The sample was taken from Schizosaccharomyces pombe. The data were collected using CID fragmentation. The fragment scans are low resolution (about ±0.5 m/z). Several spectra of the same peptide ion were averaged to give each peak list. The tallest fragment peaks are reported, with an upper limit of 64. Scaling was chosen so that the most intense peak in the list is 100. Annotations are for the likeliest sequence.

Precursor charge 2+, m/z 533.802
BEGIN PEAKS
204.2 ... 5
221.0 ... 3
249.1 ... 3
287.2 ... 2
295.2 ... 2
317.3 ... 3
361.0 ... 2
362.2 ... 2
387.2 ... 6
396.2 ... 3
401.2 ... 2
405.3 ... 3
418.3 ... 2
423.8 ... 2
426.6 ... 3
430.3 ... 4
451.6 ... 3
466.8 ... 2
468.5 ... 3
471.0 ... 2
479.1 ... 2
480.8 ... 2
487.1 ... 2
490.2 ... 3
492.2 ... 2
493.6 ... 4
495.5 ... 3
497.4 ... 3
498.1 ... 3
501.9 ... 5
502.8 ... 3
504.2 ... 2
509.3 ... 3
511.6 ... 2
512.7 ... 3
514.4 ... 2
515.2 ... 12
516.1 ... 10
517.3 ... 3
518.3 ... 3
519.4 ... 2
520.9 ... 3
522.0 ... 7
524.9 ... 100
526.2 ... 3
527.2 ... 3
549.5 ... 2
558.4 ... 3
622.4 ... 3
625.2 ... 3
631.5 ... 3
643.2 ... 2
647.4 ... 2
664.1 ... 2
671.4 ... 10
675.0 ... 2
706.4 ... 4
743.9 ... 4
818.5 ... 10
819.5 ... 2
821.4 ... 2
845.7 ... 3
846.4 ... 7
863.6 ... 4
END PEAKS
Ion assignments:
204.2 → y2
221.0 → a2
249.1 → b2
317.3 → y3
396.2 → b3
430.3 → y4
509.3 → b4
524.9 → parent-18(2+)
558.4 → y5
671.4 → y6
818.5 → y7
819.5 → y7 iso1
846.4 → b7-17
863.6 → b7
Proposed peptides:
1. M[+15.9949]TFLQLLGK [99%]
Mods: oxidation on M1
Elemental formula: C49H83N11O13S
Calculated monoisotopic mass: 1065.5893 Da
Protein: CTD kinase subunit gamma (ctk3, Q9USJ8)
Taxon: Schizosaccharomyces pombe
Order taken from the database: M1-T2, G8-K9